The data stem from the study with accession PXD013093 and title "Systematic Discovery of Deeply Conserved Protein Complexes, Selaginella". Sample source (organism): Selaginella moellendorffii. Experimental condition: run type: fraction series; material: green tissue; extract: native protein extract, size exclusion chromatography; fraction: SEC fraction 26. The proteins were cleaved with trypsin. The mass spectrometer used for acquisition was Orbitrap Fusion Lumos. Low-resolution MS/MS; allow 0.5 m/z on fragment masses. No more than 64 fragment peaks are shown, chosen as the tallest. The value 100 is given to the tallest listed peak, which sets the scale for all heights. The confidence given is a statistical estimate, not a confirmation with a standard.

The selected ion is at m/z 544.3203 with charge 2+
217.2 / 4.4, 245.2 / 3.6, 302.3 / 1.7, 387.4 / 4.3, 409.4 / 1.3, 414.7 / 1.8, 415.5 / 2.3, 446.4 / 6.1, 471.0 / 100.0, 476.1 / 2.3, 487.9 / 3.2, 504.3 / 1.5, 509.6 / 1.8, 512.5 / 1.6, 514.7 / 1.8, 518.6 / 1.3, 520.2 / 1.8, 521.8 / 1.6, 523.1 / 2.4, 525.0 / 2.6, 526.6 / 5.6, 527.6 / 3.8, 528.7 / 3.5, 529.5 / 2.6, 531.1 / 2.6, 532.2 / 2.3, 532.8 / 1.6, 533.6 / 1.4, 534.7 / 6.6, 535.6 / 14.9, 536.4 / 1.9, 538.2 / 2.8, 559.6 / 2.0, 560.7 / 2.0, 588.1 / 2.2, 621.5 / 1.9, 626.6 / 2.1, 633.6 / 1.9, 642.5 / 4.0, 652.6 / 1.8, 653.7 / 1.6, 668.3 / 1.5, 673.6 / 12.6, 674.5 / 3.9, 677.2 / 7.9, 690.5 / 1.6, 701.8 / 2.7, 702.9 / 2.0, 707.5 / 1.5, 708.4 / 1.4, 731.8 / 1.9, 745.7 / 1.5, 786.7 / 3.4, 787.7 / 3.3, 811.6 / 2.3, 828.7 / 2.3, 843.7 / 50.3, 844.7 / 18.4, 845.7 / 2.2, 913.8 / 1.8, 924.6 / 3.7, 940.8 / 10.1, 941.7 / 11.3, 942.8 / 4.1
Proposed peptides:
  FPGLNIWLK (confident, 99%)
Modified residues: none
Theoretical neutral mass: 1086.6226 Da
Mass error: +3.2 ppm
Backbone bonds with an ion: 8 of 8
Neutral mass: 1086.626 Da
Stretches of unproven order: none
Identified fragments:
ion	m/z
a2	217.2
b2	245.2
a4	387.4
b4	415.5
y3	446.4
y8²⁺	471.0
prec-H2O²⁺	535.6
y4	559.6
b6	642.5
y5	673.6
y5 iso1	674.5
y6	786.7
b7-NH3	811.6
b7	828.7
y7	843.7
y7 iso1	844.7
b8-NH3	924.6
y8	940.8
b8	941.7
b8 iso1	942.8